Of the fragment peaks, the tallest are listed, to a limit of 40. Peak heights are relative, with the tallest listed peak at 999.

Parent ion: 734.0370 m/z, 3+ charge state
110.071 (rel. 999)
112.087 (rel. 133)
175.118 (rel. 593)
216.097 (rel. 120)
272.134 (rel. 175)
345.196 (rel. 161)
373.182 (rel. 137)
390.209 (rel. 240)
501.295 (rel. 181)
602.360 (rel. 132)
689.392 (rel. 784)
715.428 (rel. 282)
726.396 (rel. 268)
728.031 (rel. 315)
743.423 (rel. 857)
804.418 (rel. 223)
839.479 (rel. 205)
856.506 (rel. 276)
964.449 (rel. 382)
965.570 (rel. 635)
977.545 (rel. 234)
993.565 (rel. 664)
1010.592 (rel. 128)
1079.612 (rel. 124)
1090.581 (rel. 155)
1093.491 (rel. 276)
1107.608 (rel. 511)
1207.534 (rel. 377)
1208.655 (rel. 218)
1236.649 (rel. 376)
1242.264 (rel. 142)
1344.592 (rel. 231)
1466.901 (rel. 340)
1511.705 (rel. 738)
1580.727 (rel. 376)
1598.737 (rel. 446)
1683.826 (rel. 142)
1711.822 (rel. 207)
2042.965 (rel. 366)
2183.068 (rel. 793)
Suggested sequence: (+229.16)-DRLEIHNEC(+57.02)DSLVTNR [0.99]
Chemical formula: C87[13C]4H151N28[15N]O32S; Intensity explained: 86%; Backbone bonds with an ion: 13 of 15; Protein match: Perlecan-like protein (NEMVEDRAFT_v1g213715, A7SKK7); Position in protein: 146-161; Neutral mass: 2199.089 Da; Order not shown by the fragments: L3-E4, T14-N15
Fragment ions: 175.118 is y1 | 390.209 is y3 | 602.360 is y5 | 689.392 is y6 | 804.418 is y7 | 964.449 is y8 | 1093.491 is y9 | 1207.534 is y10 | 1344.592 is y11 | 345.196 is b1 | 501.295 is b2 | 743.423 is b4 | 856.506 is b5 | 993.565 is b6 | 1107.608 is b7 | 1236.649 is b8 | 1511.705 is b10 | 1598.737 is b11 | 1711.822 is b12 | 272.134 is y2-17 | 373.182 is y3-17 | 726.396 is b4-17 | 839.479 is b5-17 | 1090.581 is b7-17 | 1580.727 is b11-18 | 715.428 is a4 | 965.570 is a6 | 1079.612 is a7 | 1208.655 is a8 | 1683.826 is a12 | 728.031 is parent-18^3+ | 216.097 is internal TN | 110.071 is H immonium | 112.087 is R-17 immonium

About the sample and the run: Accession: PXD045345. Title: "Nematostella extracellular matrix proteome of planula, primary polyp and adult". Organism of origin: Nematostella vectensis. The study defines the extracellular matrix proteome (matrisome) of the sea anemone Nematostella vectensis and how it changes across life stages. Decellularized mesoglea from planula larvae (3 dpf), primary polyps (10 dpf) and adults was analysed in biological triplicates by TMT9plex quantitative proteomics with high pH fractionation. The sample: material: decellularized mesoglea (extracellular matrix). Proteolytic enzyme: trypsin. Data were collected on Q Exactive.